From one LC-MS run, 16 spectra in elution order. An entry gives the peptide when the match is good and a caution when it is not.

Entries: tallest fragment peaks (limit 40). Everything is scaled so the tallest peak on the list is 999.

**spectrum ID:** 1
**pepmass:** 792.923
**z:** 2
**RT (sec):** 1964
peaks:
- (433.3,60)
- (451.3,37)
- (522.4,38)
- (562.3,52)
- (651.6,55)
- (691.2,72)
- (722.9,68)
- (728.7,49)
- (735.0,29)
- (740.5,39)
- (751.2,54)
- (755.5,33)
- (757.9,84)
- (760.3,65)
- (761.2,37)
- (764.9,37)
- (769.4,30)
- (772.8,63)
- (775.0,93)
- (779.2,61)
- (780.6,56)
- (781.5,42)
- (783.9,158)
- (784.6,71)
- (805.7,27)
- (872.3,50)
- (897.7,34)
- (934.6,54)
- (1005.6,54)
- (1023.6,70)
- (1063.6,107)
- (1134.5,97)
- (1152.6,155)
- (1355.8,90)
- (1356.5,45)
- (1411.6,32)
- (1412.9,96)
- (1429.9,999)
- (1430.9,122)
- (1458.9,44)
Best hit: (tmtpro)-QEENEEAK(tmtpro)
Match confidence: 99%
PTMs: a TMTpro tag on the N-terminus and a TMTpro tag on K8
Monoisotopic mass: 1583.8288 Da
Explained intensity: 30%
Backbone bonds with an ion: 7 of 7
From protein: Gamma-synuclein (Sncg, Q9Z0F7)
Taxon: Mus musculus
Cleavage: one end was not made by the enzyme
Peak identities: 783.9 (p-18^2+) | 1152.6 (y7) | 1063.6 (b6) | 1134.5 (b7) | 691.2 (b3) | 1023.6 (y6) | 780.6 (y4) | 651.6 (y3) | 1005.6 (y6-18) | 934.6 (b5) | 562.3 (b2) | 522.4 (y2) | 451.3 (y1) | 805.7 (b4)

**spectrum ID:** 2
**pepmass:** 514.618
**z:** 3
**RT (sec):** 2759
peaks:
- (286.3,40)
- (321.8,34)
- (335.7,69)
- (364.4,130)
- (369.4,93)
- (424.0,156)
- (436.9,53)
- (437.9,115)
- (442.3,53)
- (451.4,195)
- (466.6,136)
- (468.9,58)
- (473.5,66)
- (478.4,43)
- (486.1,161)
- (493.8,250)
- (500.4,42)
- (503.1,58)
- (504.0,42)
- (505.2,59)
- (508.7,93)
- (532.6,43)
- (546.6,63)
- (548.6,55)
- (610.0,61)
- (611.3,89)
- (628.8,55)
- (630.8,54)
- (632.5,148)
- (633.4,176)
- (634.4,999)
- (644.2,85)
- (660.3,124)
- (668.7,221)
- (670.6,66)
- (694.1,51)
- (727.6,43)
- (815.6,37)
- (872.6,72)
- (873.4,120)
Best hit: (tmtpro)-HEVGFGC(cam)K(tmtpro)
Match confidence: 99%
PTMs: a TMTpro tag on the N-terminus, carbamidomethylation on C7 and a TMTpro tag on K8
Monoisotopic mass: 1540.8317 Da
Explained intensity: 31%
Backbone bonds with an ion: 7 of 7
From protein: Parkinson disease protein 7 homolog (Park7, Q99LX0)
Taxon: Mus musculus
Cleavage: one end was not made by the enzyme
Peak identities: 668.7 (y3) | 451.4 (y1) | 466.6 (b6^2+) | 364.4 (b4^2+) | 437.9 (b5^2+) | 508.7 (p-18^3+) | 611.3 (y2) | 872.6 (y5) | 670.6 (b3) | 546.6 (b7^2+) | 436.9 (y5^2+) | 442.3 (b1) | 727.6 (b4) | 286.3 (b2^2+) | 815.6 (y4)

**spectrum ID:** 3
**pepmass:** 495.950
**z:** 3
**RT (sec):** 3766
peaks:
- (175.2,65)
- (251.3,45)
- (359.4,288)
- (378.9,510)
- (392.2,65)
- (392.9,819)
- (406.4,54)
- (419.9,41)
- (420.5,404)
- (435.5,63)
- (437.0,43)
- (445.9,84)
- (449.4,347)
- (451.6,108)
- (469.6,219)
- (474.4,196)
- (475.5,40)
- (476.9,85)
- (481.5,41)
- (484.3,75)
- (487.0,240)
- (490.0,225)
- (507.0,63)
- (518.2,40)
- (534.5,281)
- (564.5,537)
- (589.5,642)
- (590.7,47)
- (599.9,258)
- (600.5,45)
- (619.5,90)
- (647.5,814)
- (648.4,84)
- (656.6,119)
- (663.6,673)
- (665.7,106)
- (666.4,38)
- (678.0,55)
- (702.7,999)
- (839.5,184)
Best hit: (tmtpro)-TQLHLDDALR
Match confidence: 99%
PTMs: a TMTpro tag on the N-terminus
Monoisotopic mass: 1484.8272 Da
Explained intensity: 70%
Backbone bonds with an ion: 9 of 9
Cleavage: one end was not made by the enzyme
Peak identities: 702.7 (y6) | 392.9 (b4^2+) | 647.5 (b3) | 589.5 (y5) | 564.5 (b7^2+) | 420.5 (y7^2+) | 449.4 (b5^2+) | 359.4 (y3) | 534.5 (b2) | 599.9 (b8^2+) | 474.4 (y4) | 839.5 (y7) | 656.6 (b9^2+) | 619.5 (a3) | 476.9 (y8^2+) | 648.4 (b3 iso1) | 175.2 (y1) | 507.0 (b6^2+) | 406.4 (b1) | 590.7 (y5 iso1) | 475.5 (y4 iso1)

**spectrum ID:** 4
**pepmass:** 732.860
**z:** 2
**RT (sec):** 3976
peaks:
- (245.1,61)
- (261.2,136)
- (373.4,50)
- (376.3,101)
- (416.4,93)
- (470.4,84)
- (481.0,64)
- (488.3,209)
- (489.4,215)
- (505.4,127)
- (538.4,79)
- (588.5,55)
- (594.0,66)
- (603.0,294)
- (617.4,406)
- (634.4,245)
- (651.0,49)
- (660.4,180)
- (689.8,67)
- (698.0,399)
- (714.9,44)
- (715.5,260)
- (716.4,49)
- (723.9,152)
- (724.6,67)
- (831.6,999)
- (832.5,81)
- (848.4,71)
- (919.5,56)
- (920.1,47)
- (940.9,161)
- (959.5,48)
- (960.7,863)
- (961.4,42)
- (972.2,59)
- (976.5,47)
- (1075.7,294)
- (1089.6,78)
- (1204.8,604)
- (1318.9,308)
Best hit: (tmtpro)-ALQDVEDENQ
Match confidence: 99%
PTMs: a TMTpro tag on the N-terminus
Monoisotopic mass: 1463.7065 Da
Explained intensity: 72%
Backbone bonds with an ion: 8 of 9
From protein: 14-3-3 protein epsilon (Ywhae, P62259)
Taxon: Mus musculus
Cleavage: one end was not made by the enzyme
Peak identities: 831.6 (b5) | 960.7 (b6) | 1204.8 (b8) | 617.4 (b3) | 1318.9 (b9) | 1075.7 (b7) | 715.5 (b4-17) | 634.4 (y5) | 489.4 (b2) | 488.3 (y4-17) | 723.9 (p-18^2+) | 261.2 (y2) | 505.4 (y4) | 376.3 (b1) | 832.5 (b5 iso1) | 1089.6 (y9) | 848.4 (y7) | 959.5 (y8-17) | 976.5 (y8)

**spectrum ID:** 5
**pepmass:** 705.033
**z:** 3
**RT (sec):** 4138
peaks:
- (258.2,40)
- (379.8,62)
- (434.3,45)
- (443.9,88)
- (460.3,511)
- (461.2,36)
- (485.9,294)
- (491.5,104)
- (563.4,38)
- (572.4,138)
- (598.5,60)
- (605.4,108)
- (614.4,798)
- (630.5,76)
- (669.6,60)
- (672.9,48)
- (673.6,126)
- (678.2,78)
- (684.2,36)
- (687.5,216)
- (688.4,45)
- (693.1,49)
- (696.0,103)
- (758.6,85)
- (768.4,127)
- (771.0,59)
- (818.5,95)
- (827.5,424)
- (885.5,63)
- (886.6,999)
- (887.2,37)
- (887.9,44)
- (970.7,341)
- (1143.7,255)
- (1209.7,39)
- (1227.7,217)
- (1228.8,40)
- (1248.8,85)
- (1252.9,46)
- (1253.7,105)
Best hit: (tmtpro)-EGPLGQP(ox)GSP(ox)GLGGLP(ox)GDR
Match confidence: 40%
Peak identities: 886.6 (b6) | 614.4 (y13^2+) | 460.3 (y4) | 827.5 (b15^2+) | 485.9 (y10^2+) | 1143.7 (b9) | 1227.7 (y13) | 687.5 (y7) | 572.4 (b9^2+) | 673.6 (a4) | 605.4 (y13-18^2+) | 491.5 (b2) | 818.5 (b15-18^2+) | 443.9 (b6^2+) | 758.6 (b5) | 630.5 (y6) | 379.8 (b5^2+) | 771.0 (b14^2+) | 688.4 (y7 iso1) | 434.3 (b1) | 1228.8 (y13 iso1) | 1209.7 (y13-18) | 563.4 (b9-18^2+) | 461.2 (y4 iso1)

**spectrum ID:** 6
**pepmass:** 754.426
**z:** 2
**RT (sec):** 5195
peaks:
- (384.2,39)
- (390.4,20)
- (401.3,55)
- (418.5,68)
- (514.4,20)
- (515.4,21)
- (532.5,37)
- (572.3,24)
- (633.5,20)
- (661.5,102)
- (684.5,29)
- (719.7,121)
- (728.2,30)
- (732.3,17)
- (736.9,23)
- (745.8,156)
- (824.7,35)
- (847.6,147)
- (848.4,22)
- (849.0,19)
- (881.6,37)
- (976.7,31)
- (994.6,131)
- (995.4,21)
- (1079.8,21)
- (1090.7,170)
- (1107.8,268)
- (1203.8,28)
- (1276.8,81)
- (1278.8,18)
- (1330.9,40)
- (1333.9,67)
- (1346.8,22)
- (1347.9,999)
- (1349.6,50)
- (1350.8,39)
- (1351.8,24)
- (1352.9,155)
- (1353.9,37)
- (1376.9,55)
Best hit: (tmtpro)-LNEYGLLPER
Match confidence: 99%
PTMs: a TMTpro tag on the N-terminus
Monoisotopic mass: 1506.8367 Da
Explained intensity: 43%
Backbone bonds with an ion: 8 of 9
From protein: Phosducin (Pdc, Q9QW08)
Taxon: Mus musculus
Cleavage: one end was not made by the enzyme
Peak identities: 1107.8 (b7) | 1090.7 (y9) | 745.8 (p-18^2+) | 847.6 (y7) | 994.6 (b6) | 661.5 (b3) | 418.5 (b1) | 1333.9 (b9) | 401.3 (y3) | 384.2 (y3-17) | 881.6 (b5) | 532.5 (b2) | 824.7 (b4) | 684.5 (y6) | 515.4 (b2-17) | 1079.8 (a7) | 633.5 (a3) | 390.4 (a1)

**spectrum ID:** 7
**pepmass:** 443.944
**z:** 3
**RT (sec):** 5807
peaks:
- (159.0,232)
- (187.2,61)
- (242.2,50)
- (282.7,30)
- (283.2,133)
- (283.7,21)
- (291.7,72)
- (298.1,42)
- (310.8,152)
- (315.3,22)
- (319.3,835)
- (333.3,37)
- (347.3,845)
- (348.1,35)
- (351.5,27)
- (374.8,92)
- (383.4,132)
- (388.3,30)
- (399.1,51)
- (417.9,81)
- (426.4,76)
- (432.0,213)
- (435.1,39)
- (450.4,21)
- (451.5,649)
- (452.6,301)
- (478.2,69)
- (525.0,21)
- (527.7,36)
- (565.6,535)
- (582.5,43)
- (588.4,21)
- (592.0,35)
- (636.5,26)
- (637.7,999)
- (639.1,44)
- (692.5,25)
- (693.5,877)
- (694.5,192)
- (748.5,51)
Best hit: (tmtpro)-FQGGALK(tmtpro) isolated at M+1
Match confidence: 98%
PTMs: a TMTpro tag on the N-terminus and a TMTpro tag on K7
Monoisotopic mass: 1327.8109 Da
Explained intensity: 26%
Backbone bonds with an ion: 3 of 6
From protein: Nesprin-2 (Syne2, Q6ZWQ0)
Taxon: Mus musculus
Peak identities: 637.7 (b3) | 451.5 (y1) | 283.2 (y2^2+) | 383.4 (b5^2+)

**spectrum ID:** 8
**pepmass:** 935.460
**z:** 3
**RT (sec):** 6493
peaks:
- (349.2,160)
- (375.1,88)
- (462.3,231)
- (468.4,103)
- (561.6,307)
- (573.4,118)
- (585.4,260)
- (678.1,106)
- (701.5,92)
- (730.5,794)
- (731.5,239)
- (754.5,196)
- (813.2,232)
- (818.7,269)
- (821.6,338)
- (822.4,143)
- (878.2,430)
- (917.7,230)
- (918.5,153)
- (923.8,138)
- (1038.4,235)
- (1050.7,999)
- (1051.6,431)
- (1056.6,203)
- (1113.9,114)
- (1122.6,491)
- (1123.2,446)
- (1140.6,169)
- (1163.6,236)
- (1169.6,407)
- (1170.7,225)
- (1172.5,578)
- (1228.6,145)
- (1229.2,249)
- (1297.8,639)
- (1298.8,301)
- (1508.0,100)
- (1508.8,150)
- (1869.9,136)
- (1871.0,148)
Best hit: (tmtpro)-TD(-h2o)LNPDNLQGGDDLDPNYVLSSR
Match confidence: 20%
Close rivals: (tmtpro)-T(-h2o)DLNPDNLQGGDDLDPNYVLSSR 15%
Peak identities, assuming the first: 1050.7 (y9) | 730.5 (b4) | 1297.8 (b9) | 1172.5 (b19^2+) | 1122.6 (b18^2+) | 1051.6 (y9 iso1) | 878.2 (b14^2+) | 1169.6 (b8) | 821.6 (b13^2+) | 561.6 (y5) | 1298.8 (b9 iso1) | 818.7 (y15^2+) | 585.4 (b8^2+) | 731.5 (b4 iso1) | 1163.6 (y10) | 1038.4 (y19^2+) | 462.3 (y4) | 917.7 (y8-18) | 1170.7 (b8 iso1) | 1056.6 (b7) | 754.5 (y14^2+) | 349.2 (y3) | 918.5 (y8-18 iso1) | 1508.8 (b12-18) | 1871.0 (b15 iso1) | 1228.6 (b20^2+) | 1869.9 (b15) | 1113.9 (b18-18^2+) | 678.1 (b10^2+) | 468.4 (y8^2+) | 1508.0 (y14)

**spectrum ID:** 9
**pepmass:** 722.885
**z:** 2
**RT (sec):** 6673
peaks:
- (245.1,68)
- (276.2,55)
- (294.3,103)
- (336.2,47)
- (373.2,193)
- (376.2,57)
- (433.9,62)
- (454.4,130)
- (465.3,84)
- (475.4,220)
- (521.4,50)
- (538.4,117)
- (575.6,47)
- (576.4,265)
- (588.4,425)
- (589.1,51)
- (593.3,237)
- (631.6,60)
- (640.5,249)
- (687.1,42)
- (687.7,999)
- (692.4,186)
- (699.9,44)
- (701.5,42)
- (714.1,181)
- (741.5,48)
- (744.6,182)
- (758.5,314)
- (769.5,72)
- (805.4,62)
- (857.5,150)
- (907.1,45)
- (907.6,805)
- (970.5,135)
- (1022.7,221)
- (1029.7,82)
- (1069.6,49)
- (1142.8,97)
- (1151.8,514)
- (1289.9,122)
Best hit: (tmtpro)-AVLVGYDEQF
Match confidence: 99%
PTMs: a TMTpro tag on the N-terminus
Monoisotopic mass: 1443.7570 Da
Explained intensity: 66%
Backbone bonds with an ion: 8 of 9
From protein: Chronophin (Pdxp, P60487)
Taxon: Mus musculus
Cleavage: one end was not made by the enzyme
Peak identities: 687.7 (b4) | 907.6 (b6) | 1151.8 (b8) | 588.4 (b3) | 758.5 (y6) | 1022.7 (b7) | 475.4 (b2) | 744.6 (b5) | 714.1 (p-18^2+) | 857.5 (y7) | 970.5 (y8) | 538.4 (y4) | 294.3 (y2) | 276.2 (y2-18) | 521.4 (y4-17) | 1069.6 (y9) | 701.5 (y5)

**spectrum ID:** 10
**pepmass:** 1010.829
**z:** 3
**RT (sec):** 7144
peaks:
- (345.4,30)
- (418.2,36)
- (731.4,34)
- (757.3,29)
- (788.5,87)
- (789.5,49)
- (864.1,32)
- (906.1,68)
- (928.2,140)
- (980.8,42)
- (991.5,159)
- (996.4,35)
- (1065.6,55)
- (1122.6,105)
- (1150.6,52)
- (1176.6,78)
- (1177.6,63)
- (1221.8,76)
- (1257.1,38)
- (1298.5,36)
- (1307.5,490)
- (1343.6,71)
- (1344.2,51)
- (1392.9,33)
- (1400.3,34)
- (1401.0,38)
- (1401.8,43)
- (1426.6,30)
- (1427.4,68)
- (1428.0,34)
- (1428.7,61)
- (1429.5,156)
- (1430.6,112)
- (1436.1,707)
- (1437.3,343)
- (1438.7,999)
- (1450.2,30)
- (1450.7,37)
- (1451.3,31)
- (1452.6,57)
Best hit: (tmtpro)-ITGTNAEVMPAQWEFQIGPC(cam)EGIR, carrying a sodium ion in place of a proton (+21.982 Da) at an undetermined site
Match confidence: 40%
Peak identities: 1307.5 (y23^2+) | 991.5 (b7) | 928.2 (b14^2+) | 788.5 (y7) | 1176.6 (y10) | 1221.8 (b9) | 1343.6 (b21^2+) | 1428.7 (b23^2+) | 1065.6 (b16^2+) | 1150.6 (b18^2+) | 789.5 (y7 iso1) | 418.2 (b1) | 731.4 (y6) | 345.4 (y3) | 757.3 (y12^2+)

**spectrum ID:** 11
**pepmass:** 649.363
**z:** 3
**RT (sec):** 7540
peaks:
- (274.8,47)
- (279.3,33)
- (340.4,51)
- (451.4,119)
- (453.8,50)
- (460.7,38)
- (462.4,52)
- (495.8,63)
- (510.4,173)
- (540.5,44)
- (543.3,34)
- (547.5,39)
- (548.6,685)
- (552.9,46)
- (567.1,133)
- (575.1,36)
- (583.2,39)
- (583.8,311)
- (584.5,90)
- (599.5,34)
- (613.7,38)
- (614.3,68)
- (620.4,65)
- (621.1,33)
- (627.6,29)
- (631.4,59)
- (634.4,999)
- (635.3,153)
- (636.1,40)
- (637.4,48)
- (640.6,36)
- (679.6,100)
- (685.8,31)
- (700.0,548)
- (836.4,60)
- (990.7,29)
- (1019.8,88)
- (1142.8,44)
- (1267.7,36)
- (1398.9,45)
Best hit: (tmtpro)-ILDC(cam)LANYMPK(tmtpro)
Match confidence: 75%
Peak identities: 634.4 (b8^2+) | 548.6 (y2) | 700.0 (b9^2+) | 451.4 (y1) | 679.6 (y3) | 495.8 (b6^2+) | 340.4 (y3^2+) | 274.8 (y2^2+) | 552.9 (b7^2+) | 1398.9 (b9) | 460.7 (b5^2+) | 1267.7 (b8) | 990.7 (b6)

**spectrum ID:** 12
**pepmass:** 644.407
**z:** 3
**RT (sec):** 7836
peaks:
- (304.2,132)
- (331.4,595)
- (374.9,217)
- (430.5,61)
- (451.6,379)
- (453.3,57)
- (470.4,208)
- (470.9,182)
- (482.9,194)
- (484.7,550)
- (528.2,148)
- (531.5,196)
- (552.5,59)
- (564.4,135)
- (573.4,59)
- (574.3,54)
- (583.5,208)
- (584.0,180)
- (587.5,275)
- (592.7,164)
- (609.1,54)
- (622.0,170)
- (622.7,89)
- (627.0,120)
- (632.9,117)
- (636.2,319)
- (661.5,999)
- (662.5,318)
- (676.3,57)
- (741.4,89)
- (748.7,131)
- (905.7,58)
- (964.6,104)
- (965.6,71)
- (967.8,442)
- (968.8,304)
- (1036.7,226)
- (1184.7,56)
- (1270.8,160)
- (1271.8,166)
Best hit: (tmtpro)-IILD(-h2o)LISESPIK(tmtpro)
Match confidence: 85%
PTMs: a TMTpro tag on the N-terminus, dehydration on D4 and a TMTpro tag on K12
Monoisotopic mass: 1930.2000 Da
Explained intensity: 75%
Backbone bonds with an ion: 7 of 11
From protein: Heterogeneous nuclear ribonucleoprotein K (Hnrnpk, P61979)
Taxon: Mus musculus
Peak identities: 661.5 (y3) | 331.4 (y3^2+) | 484.7 (b6^2+) | 967.8 (b6) | 451.6 (y1) | 636.2 (b9^2+) | 662.5 (y3 iso1) | 968.8 (b6 iso1) | 1036.7 (b7-18) | 374.9 (y4^2+) | 583.5 (b8-18^2+) | 531.5 (b2) | 482.9 (y6^2+) | 592.7 (b8^2+) | 1270.8 (b9) | 528.2 (b7^2+) | 564.4 (y2) | 748.7 (y4) | 627.0 (b9-18^2+) | 964.6 (y6) | 741.4 (b11^2+ or b4) | 965.6 (y6 iso1)

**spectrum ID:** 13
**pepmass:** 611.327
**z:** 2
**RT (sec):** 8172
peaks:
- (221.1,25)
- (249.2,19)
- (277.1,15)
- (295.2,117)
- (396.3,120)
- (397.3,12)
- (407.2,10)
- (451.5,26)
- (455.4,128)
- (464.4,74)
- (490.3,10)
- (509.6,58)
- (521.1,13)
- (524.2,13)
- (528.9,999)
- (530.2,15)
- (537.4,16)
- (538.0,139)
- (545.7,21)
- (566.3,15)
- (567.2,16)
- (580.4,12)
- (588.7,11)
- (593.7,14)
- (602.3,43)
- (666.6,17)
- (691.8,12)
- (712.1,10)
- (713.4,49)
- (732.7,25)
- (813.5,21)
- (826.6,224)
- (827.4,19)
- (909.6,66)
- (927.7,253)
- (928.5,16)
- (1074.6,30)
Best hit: (tmtpro)-GFGFITFE
Match confidence: 99%
PTMs: a TMTpro tag on the N-terminus
Monoisotopic mass: 1220.6402 Da
Explained intensity: 33%
Backbone bonds with an ion: 3 of 7
From protein: DAZ-associated protein 1 (Dazap1, Q9JII5)
Taxon: Mus musculus
Cleavage: one end was not made by the enzyme
Peak identities: 927.7 (b6) | 826.6 (b5) | 396.3 (y3) | 295.2 (y2) | 909.6 (b6-18) | 602.3 (p-18^2+) | 1074.6 (b7) | 928.5 (b6 iso1) | 397.3 (y3 iso1)

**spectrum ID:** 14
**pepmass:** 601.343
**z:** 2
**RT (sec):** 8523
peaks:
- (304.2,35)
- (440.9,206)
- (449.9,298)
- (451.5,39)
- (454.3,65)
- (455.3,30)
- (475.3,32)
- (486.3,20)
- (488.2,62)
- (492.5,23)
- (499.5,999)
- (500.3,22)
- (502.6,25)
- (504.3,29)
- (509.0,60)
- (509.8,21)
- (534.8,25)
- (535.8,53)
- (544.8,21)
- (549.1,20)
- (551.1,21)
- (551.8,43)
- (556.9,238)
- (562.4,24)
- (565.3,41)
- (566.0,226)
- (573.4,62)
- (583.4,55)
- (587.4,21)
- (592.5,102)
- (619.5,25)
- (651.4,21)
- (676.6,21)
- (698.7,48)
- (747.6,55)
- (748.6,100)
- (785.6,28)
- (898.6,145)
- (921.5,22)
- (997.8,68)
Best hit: (tmtpro)-FVFSLVDA
Match confidence: 80%
Peak identities: 898.6 (b5) | 592.5 (p-18^2+) | 997.8 (b6) | 698.7 (b3) | 304.2 (y3) | 504.3 (y5) | 785.6 (b4) | 651.4 (y6) | 486.3 (y5-18)

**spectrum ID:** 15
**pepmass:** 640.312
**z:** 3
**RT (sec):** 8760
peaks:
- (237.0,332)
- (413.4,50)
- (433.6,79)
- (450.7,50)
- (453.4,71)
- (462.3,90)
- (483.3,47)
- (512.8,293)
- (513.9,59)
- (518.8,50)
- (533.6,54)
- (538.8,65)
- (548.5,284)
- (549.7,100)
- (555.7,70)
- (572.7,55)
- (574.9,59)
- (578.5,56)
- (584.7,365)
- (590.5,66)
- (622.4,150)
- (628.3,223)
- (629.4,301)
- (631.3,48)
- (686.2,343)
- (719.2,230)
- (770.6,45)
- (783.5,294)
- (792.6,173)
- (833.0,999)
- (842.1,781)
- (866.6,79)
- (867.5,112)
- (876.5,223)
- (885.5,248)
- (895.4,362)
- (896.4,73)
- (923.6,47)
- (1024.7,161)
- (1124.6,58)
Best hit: (tmtpro)-DIWFGTPEGEFVSM
Match confidence: 90%
PTMs: a TMTpro tag on the N-terminus
Monoisotopic mass: 1917.9143 Da
Explained intensity: 62%
Backbone bonds with an ion: 8 of 13
From protein: Malate dehydrogenase, cytoplasmic (Mdh1, P14152)
Taxon: Mus musculus
Cleavage: one end was not made by the enzyme
Peak identities: 833.0 (b12-18^2+) | 842.1 (b12^2+) | 895.4 (y8) | 237.0 (y2) | 783.5 (b11-18^2+) | 512.8 (b6^2+) | 885.5 (b13^2+) | 719.2 (b10^2+) | 876.5 (b13-18^2+) | 792.6 (b11^2+) | 1024.7 (b6) | 462.3 (b5^2+) | 866.6 (b4) | 896.4 (y8 iso1) | 533.6 (b2) | 483.3 (y4) | 923.6 (b5)

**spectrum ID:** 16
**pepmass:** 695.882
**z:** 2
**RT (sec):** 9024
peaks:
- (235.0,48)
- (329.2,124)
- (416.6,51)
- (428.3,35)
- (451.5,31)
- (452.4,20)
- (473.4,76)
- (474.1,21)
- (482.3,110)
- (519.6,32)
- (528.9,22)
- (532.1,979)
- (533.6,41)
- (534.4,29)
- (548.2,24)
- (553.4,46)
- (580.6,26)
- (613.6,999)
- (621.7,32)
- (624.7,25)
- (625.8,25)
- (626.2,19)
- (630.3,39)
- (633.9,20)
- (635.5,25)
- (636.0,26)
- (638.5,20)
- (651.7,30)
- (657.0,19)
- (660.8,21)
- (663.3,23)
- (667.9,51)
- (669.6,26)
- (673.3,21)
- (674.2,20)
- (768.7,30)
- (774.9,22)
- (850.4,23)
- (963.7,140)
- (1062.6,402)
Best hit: (tmtpro)-DVPFSIVYF
Match confidence: 99%
PTMs: a TMTpro tag on the N-terminus
Monoisotopic mass: 1389.7505 Da
Explained intensity: 20%
Backbone bonds with an ion: 4 of 8
From protein: Mitochondrial glutamate carrier 1 (Slc25a22, Q9D6M3)
Taxon: Mus musculus
Cleavage: one end was not made by the enzyme
Peak identities: 1062.6 (b7) | 963.7 (b6) | 329.2 (y2) | 428.3 (y3) | 519.6 (b2) | 850.4 (b5)

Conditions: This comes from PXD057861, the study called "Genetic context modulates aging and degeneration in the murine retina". Species of origin: Mus musculus. Conditions of this sample: material: retina; mixed conditions: nine mouse strains at 4, 12 and 18 months, both sexes, plus pooled carrier channel. Peptides were produced with trypsin as the protease. Instrument: Orbitrap Eclipse, CID. Fragment m/z values are accurate only to about 0.5.